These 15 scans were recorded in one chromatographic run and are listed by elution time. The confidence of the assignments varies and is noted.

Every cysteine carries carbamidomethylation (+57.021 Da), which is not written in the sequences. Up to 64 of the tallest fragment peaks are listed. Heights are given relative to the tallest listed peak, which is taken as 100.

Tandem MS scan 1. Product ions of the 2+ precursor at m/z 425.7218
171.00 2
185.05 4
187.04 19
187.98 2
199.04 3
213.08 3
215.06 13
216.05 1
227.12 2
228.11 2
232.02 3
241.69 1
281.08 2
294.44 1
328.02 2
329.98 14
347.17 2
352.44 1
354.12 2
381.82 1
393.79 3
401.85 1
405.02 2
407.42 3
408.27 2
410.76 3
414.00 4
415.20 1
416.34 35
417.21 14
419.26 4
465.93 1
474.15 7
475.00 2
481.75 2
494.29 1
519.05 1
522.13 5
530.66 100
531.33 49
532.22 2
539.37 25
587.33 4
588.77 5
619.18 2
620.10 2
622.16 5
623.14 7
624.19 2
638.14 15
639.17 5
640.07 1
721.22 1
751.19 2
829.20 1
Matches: unknown

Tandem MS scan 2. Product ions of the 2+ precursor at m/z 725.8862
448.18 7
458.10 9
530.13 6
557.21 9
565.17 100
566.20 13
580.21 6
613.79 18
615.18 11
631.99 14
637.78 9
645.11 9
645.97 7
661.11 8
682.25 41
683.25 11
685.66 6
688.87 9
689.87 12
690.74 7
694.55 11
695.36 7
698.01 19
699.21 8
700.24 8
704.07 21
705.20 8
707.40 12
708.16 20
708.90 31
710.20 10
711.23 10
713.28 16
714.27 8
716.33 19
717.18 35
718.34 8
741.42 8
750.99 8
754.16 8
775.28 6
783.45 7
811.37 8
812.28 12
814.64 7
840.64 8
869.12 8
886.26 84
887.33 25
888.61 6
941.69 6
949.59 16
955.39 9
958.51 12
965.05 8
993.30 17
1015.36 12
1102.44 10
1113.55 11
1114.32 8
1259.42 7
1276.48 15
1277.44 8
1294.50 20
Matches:
#1 RATEILSDNIYR | 90%
Modifications: none
Intensity explained: 34%
Bond coverage: 5 of 11
Residues whose order the peaks leave open: A2-E4, I5-D8, N9-I10
Labelled peaks: 565.17 y4 | 886.26 b8 | 887.33 b8 13C | 1294.50 y11 | 993.30 y8 | 1276.48 b11 | 566.20 y4 13C | 1113.55 b10 | 458.10 b4 | 1277.44 b11 13C | 1259.42 b11-NH3

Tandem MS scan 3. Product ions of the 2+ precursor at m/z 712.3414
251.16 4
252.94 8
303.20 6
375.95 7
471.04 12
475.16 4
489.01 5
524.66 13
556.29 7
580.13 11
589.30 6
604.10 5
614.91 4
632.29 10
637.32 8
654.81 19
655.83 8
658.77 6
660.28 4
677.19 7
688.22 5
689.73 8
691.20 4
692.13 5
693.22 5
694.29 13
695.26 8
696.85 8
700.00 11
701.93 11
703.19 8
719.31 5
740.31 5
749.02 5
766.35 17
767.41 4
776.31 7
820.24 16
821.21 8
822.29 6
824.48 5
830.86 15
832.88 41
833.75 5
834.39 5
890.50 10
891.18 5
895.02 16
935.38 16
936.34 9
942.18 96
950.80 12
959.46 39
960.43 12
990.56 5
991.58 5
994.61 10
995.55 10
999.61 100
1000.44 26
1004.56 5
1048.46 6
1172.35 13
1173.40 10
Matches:
#1 DMELDTSSIEKR | 99%
Modifications: none
Intensity explained: 19%
Bond coverage: 8 of 11
Residues whose order the peaks leave open: S8-E10, K11-R12
Labelled peaks: 654.81 y11^2 | 935.38 y8 | 820.24 y7 | 524.66 y9^2 | 471.04 b4-H2O | 632.29 y5 | 936.34 y8 13C | 821.21 y7 13C | 677.19 a6 | 375.95 b3 | 1048.46 y9 | 303.20 y2 | 589.30 y10^2 | 489.01 b4 | 719.31 y6 | 604.10 b5

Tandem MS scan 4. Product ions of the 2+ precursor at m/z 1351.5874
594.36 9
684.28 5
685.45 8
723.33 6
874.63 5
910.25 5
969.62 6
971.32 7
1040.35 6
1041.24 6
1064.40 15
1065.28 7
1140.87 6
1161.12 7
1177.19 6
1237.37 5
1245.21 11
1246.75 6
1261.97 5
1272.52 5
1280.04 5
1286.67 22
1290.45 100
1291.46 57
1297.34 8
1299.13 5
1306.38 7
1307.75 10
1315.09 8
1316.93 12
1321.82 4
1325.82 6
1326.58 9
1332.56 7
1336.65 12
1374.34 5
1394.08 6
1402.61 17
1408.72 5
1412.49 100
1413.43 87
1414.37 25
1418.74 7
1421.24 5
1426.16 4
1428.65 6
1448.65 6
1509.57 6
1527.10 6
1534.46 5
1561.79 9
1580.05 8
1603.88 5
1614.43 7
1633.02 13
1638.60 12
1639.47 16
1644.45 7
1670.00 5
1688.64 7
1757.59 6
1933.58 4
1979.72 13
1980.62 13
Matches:
#1 [Gln->pyro-Glu]-QREPTMQWQEDPEPEDENVYAK | 90%
Modifications: cyclisation to pyroglutamate on the N-terminus
Intensity explained: 57%
Bond coverage: 8 of 21
Residues whose order the peaks leave open: Q1-W8, P14-D16, N18-K22
Labelled peaks: 1412.49 b11 | 1290.45 y11 | 1413.43 b11 13C | 1291.46 y11 13C | 1639.47 b13 13C | 1064.40 y9 | 1979.72 b16 | 1980.62 b16 13C | 1638.60 b13 | 594.36 y5 | 1297.34 b10 | 1065.28 y9 13C | 1040.35 b8 | 723.33 y6 | 1509.57 b12 | 1272.52 y11-H2O | 1534.46 y13

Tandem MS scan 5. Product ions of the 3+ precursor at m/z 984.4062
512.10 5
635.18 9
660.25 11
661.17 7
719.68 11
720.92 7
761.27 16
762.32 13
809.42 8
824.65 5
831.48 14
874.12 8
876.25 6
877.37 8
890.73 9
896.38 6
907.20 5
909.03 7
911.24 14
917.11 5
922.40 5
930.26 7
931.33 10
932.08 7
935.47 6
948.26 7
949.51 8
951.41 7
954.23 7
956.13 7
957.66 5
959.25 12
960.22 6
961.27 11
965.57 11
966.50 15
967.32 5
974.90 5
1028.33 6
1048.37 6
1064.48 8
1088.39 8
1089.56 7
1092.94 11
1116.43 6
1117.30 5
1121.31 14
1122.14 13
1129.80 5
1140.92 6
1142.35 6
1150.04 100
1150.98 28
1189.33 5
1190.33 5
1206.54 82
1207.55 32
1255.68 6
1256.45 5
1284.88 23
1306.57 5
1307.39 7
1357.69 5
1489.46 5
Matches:
#1 YGYGVLGGGYGCGCGYGHGYGGLGCGYGR | 90%
Modifications: only the fixed ones
Intensity explained: 39%
Bond coverage: 9 of 28
Residues whose order the peaks leave open: Y1-G2, G4-V5, Y10-H18, G19-Y20, G21-R29
Labelled peaks: 1150.04 y23^2 | 1206.54 y24^2 | 1284.88 y26^2 | 911.24 y27^3 | 1121.31 y22^2 | 1092.94 y21^2 | 635.18 b6-H2O | 1064.48 y20^2 | 1028.33 b20^2 | 1116.43 y11 | 896.38 y9 | 1117.30 y11 13C

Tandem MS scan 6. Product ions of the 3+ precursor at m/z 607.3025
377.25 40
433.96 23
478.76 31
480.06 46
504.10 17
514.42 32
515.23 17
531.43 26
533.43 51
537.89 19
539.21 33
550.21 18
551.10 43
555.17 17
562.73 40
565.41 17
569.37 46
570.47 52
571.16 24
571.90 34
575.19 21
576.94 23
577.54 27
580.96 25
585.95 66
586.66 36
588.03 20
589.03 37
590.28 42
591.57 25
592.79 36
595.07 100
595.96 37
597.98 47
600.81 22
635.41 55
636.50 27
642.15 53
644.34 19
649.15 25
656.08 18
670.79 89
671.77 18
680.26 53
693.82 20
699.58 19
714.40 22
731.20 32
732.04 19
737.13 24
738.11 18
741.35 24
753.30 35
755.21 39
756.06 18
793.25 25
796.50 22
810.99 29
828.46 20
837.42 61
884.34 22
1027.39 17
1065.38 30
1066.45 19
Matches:
#1 DLKDFMSVELSDGHVK | 80%
#2 anything else | 20%
Labelled peaks: 837.42 b15^2 or b7 | 642.15 y6 | 533.43 b9^2 | 590.28 b10^2 | 755.21 y7 | 1065.38 b9 | 531.43 y14^3 | 884.34 y8 | 796.50 y14^2 | 828.46 b15-H2O^2 | 1066.45 b9 13C | 756.06 y7 13C | 555.17 y5

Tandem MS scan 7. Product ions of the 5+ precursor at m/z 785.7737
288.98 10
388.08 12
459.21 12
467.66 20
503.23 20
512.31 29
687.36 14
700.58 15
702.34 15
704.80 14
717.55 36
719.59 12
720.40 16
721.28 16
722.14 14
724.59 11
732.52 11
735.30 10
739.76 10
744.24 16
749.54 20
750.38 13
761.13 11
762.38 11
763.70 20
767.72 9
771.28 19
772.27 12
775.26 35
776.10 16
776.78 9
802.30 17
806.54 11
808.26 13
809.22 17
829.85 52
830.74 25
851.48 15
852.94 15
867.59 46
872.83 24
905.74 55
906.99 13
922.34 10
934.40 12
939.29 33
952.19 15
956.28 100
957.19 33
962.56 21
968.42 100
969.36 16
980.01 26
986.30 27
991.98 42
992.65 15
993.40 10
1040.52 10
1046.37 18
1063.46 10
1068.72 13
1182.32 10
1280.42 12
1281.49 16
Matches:
#1 REVMSVSYASTNLEWLHGCPPPYHTFEEPTYVK | 90%
Modifications: only the fixed ones
Intensity explained: 33%
Bond coverage: 9 of 32
Residues whose order the peaks leave open: R1-V6, E14-C19, P20-K33
Labelled peaks: 968.42 y24^3 | 905.74 y22^3 | 829.85 y20^3 | 867.59 y21^3 | 991.98 y25^3 | 939.29 y23^3 | 512.31 b9^2 | 771.28 b7-H2O | 1046.37 y26^3 | 702.34 b6 | 852.94 y14^2 | 934.40 b8-H2O or b16^2 | 772.27 b7-H2O 13C

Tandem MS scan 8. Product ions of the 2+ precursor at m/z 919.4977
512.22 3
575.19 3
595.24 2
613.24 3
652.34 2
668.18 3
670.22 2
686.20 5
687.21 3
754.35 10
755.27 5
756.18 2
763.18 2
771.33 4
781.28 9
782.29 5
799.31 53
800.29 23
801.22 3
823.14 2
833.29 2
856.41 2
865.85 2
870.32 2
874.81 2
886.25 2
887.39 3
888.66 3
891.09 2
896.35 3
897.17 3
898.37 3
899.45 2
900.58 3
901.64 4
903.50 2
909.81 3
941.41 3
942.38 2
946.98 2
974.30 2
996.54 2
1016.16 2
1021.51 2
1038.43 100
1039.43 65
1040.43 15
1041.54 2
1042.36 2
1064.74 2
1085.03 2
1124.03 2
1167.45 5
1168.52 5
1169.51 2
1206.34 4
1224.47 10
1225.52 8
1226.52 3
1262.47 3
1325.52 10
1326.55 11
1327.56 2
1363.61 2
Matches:
#1 LDVAITGEPPPTATWLR selected as M+1 | 90%
Modifications: none
Intensity explained: 70%
Bond coverage: 7 of 16
Residues whose order the peaks leave open: L1-I5, P10-A13, W15-R17
Labelled peaks: 1038.43 y9 | 1039.43 y9 13C | 799.31 b8 | 800.29 b8 13C | 1224.47 y11 | 1325.52 y12 | 781.28 b8-H2O | 1225.52 y11 13C | 782.29 b8-H2O 13C | 1167.45 y10 | 771.33 a8 | 896.35 b9 | 1262.47 b13 | 512.22 b5 | 941.41 y8 | 909.81 prec-H2O^2 | 575.19 y4 | 613.24 b6 | 670.22 b7 | 595.24 b6-H2O | 942.38 y8 13C | 1363.61 b14

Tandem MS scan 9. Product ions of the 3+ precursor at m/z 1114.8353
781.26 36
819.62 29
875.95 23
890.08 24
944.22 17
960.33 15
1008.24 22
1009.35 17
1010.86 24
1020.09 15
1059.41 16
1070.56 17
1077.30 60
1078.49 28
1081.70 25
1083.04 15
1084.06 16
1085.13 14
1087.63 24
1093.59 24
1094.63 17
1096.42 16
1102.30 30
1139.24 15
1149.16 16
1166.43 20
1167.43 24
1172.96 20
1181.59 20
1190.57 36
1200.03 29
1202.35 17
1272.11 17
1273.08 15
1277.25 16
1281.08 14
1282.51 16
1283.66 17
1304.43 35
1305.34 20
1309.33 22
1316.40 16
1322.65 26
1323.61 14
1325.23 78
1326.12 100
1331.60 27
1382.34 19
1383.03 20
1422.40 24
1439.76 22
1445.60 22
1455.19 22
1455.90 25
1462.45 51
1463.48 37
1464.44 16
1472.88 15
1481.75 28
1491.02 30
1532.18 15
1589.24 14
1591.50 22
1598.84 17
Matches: no reliable match

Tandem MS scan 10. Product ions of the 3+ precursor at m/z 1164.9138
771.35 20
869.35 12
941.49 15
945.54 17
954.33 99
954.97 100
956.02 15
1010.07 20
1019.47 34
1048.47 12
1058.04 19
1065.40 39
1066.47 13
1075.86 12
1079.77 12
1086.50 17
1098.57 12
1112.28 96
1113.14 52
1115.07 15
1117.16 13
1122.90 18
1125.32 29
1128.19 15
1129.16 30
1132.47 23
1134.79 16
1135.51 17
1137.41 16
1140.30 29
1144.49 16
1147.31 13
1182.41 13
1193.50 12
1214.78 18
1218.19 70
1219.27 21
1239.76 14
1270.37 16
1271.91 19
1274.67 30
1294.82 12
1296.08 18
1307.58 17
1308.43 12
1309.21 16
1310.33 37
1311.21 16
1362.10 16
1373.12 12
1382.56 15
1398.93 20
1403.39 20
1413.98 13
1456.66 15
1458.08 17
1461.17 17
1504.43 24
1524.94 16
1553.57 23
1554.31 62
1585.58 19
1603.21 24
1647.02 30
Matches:
#1 VTSVGEDWAILVWEPPKYDGGQPVTGYLMER | 99%
Modifications: none
Intensity explained: 41%
Bond coverage: 13 of 30
Residues whose order the peaks leave open: V1-T2, G5-D7, L11-V12, E14-D19, P23-V24, T25-R31
Labelled peaks: 954.33 y17^2 or b17^2 | 1112.28 y19^2 | 1218.19 y21^2 | 1065.40 y9 | 1310.33 y23^2 | 1019.47 y18^2 | 1647.02 y29^2 | 1274.67 y22^2 | 1603.21 y28^2 | 1553.57 y27^2 | 1403.39 y24^2 | 1585.58 y14 or b14 | 1214.78 b22^2 | 1307.58 y12 | 1270.37 b12 | 1456.66 b13 | 1066.47 y9 13C | 1308.43 y12 13C | 1193.50 y10 | 869.35 y7

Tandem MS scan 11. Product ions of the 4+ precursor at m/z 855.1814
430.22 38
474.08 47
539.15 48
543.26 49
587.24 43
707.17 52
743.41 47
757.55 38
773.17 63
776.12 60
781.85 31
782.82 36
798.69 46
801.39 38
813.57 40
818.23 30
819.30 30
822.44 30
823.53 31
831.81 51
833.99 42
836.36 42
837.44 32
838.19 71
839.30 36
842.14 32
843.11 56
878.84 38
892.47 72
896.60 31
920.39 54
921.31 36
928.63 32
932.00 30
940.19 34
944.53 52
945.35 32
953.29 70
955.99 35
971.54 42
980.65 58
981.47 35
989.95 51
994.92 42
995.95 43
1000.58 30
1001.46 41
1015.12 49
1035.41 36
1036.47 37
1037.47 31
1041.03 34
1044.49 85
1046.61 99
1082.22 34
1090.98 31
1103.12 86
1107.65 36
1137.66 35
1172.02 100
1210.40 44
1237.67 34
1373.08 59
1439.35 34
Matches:
#1 MTGQPTITFPISHTMLDEDGTSLNSSILAALR | 90%
Modifications: none
Intensity explained: 15%
Bond coverage: 7 of 31
Residues whose order the peaks leave open: M1-T14, M15-L16, D17-T21, S22-L23, N24-S25, S26-I27, A29-R32
Labelled peaks: 953.29 y18^2 | 944.53 y9 | 831.81 y16^2 | 543.26 y5 | 743.41 y7 | 878.84 b16^2 | 430.22 y4 | 1137.66 b21^2 | 1237.67 b23^2 | 945.35 y9 13C

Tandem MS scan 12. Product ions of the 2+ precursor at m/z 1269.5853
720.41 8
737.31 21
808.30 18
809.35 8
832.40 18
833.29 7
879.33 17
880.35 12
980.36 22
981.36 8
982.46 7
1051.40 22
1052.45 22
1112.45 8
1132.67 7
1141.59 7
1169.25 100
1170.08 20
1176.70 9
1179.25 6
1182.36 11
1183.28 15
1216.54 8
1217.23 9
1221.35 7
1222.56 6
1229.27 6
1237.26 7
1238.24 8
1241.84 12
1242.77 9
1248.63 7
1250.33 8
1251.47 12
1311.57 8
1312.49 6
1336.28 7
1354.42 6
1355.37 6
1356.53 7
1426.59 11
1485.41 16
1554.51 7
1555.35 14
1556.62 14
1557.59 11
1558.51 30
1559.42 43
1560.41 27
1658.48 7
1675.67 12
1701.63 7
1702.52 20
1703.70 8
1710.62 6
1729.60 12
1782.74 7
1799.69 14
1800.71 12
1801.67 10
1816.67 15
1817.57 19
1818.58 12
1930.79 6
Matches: unidentified

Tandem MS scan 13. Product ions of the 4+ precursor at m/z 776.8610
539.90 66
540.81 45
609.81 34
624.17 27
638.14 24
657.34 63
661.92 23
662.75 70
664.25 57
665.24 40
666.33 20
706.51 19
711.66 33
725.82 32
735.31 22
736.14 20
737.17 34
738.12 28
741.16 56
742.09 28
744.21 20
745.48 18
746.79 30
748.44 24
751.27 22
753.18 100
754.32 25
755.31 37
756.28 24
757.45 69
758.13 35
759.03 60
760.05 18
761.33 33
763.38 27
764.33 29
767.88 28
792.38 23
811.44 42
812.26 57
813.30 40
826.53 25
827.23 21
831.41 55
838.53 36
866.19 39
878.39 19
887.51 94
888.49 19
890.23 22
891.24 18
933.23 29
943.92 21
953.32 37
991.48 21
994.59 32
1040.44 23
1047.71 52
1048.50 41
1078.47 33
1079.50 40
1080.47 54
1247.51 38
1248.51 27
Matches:
#1 AGQYDGLVELATICALCNDSSLDFNETK | 90%
Modifications: only the fixed ones
Intensity explained: 21%
Bond coverage: 10 of 27
Residues whose order the peaks leave open: A1-E9, L10-A11, C14-L16, C17-D19, F24-K28
Labelled peaks: 753.18 y6 | 887.51 y15^2 | 866.19 y7 | 953.32 y8 | 838.53 b16^2 | 994.59 y17^2 | 933.23 b9 | 754.32 y6 13C | 638.14 y5 | 1040.44 y9 | 735.31 y6-H2O | 943.92 y16^2

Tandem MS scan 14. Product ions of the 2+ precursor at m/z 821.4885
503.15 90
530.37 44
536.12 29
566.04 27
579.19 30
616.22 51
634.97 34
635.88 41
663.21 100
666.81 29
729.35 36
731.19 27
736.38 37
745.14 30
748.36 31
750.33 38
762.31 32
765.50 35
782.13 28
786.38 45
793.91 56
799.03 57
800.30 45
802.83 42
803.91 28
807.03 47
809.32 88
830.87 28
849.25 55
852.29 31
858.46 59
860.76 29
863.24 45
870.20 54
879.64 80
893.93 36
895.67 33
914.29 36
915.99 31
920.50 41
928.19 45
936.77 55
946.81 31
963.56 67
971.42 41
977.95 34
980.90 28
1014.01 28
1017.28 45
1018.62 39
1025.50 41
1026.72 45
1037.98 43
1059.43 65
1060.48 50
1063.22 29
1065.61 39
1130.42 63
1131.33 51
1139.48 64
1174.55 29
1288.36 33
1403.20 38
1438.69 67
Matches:
#1 LVESELLEILTVVGK | 90%
Modifications: none
Intensity explained: 15%
Bond coverage: 6 of 14
Residues whose order the peaks leave open: L1-L6, T11-V13, G14-K15
Labelled peaks: 503.15 y5 | 1438.69 b13 | 1139.48 b10 | 858.46 y8 | 616.22 y6 | 971.42 y9 | 729.35 y7

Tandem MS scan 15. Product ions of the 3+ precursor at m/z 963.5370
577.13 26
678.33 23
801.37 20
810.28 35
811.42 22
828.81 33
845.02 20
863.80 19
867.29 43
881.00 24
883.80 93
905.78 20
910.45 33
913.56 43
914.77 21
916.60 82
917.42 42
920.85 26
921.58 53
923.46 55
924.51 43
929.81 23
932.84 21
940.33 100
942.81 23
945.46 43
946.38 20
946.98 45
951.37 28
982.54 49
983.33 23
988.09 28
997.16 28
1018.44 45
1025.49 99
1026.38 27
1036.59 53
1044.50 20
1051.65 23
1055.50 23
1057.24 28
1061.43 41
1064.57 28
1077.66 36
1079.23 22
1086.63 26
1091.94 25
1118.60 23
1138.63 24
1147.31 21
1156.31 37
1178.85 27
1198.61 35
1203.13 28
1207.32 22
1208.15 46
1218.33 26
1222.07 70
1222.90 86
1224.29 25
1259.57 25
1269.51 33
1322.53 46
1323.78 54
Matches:
#1 IQNPVAFLSSVLPSLPSIPPTNAMGLPK | 90%
Modifications: none
Intensity explained: 16%
Bond coverage: 5 of 27
Residues whose order the peaks leave open: I1-S10, V11-L12, P13-L15, P16-S17, P19-K28
Labelled peaks: 1025.49 y10 | 916.60 y18^2 | 1322.53 y13 | 810.28 y16^2 | 1269.51 b12 | 1026.38 y10 13C | 1138.63 y11 | 932.84 b18^2

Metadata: Peptides were generated by digestion with trypsin. Dissociation method: CID. Fragment m/z values are accurate only to about 0.5.